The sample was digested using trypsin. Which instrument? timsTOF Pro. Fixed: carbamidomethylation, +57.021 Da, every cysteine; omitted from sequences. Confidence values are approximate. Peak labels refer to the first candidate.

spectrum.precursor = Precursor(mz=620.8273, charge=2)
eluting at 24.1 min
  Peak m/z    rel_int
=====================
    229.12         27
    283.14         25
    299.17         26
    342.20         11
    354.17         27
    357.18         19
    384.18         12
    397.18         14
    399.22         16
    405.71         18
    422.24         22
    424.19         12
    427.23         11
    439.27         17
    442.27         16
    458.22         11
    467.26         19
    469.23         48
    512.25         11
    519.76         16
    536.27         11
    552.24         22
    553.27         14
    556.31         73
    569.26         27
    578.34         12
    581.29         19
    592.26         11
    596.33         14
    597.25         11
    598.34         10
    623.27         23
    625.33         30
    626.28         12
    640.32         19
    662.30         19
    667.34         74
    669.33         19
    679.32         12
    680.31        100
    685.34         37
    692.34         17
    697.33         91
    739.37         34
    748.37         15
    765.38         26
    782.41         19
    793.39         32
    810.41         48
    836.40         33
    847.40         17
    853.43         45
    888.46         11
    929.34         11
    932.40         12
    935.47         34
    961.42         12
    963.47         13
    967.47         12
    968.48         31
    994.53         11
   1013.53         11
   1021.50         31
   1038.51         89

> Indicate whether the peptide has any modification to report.
Negative.

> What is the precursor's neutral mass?
1239.640 Da [(m/z − 1.00728) × 2].

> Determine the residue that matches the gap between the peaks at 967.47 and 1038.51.
The residue matching the gap of 71.04 is alanine (A), residue mass 71.04.

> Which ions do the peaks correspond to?
556.31 → y6
229.12 → b2
342.20 → b3
399.22 → b4
685.34 → b7
782.41 → b8
853.43 → b9
967.47 → b10
1038.51 → b11
994.53 → y11-H2O
667.34 → b7-H2O
765.38 → b8-NH3
836.40 → b9-NH3
1021.50 → b11-NH3
283.14 → internal NPA
397.18 → internal NPAN
467.26 → internal PANAL

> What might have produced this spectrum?
DLLGATNPANALA
How sure: high, 99%

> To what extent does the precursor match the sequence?
-4.7 ppm, based on a calculated m/z of 620.8302.

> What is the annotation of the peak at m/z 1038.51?
m/z 1038.51 is identified as b11, representing the first 11 residues (DLLGATNPANA), charge 1+.

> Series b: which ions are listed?
b2, b3, b4, b7, b8, b9, b10 and b11.